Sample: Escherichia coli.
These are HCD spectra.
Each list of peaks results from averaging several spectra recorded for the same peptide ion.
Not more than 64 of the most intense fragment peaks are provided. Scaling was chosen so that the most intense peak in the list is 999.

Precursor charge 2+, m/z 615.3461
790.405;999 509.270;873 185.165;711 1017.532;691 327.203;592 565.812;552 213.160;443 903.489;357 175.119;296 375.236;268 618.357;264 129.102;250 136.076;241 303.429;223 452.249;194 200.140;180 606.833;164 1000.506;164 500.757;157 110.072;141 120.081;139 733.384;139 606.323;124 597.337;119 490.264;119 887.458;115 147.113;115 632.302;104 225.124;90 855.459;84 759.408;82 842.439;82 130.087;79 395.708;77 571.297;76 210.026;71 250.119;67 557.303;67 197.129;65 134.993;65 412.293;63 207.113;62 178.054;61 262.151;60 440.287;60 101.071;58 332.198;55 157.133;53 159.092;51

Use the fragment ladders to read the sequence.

Precursor (2+) at m/z 615.3461: neutral mass 1228.678 Da.

The y series is read from the C-terminus and starts from water plus a proton (19.018):
y1 175.119: +156.101 = R
y2 262.151: +87.032 = S
y3 375.236: +113.085 = L/I
y4 490.264: +115.028 = D
y5 618.357: +128.093 = K
y6 733.384: +115.027 = D
y7 790.405: +57.021 = G
y8 903.489: +113.084 = L/I
y9 1017.532: +114.043 = N
Subtracting the last y ion from MH+: 212.15 = a gap that may be L/I + V (this step gives no order)

b ladder from the N-terminus, baseline proton = 1.007:
b2 213.160: +212.153 = a gap that may be L/I + V (this step gives no order)
b3 327.203: +114.043 = N
b4 440.287: +113.084 = L/I
b ion 855.459: +415.172 = an unresolved gap
Between the last b ion and the whole peptide (MH+ - H2O): 356.22 = an unresolved gap

That gives <212.153>NLGDKDLSR; these steps do not settle the rest. I and L are not distinguished.

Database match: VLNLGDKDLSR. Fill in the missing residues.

212.153 = VL (calculated 212.152)
The whole peptide comes to 1228.678 Da, against 1228.678 measured.

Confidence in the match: 0.99
Peak annotations: 175.12: y1, 185.17: a2, 213.16: b2, 262.15: y2, 327.20: b3, 375.24: y3, 395.71: y7(2+), 412.29: a4, 440.29: b4, 452.25: y8(2+), 490.26: y4, 500.76: y9-NH3(2+), 509.27: y9(2+), 557.30: y10-NH3(2+), 565.81: y10(2+), 606.83: precursor-NH3(2+), 618.36: y5, 733.38: y6, 790.41: y7, 855.46: b8, 903.49: y8, 1000.51: y9-NH3, 1017.53: y9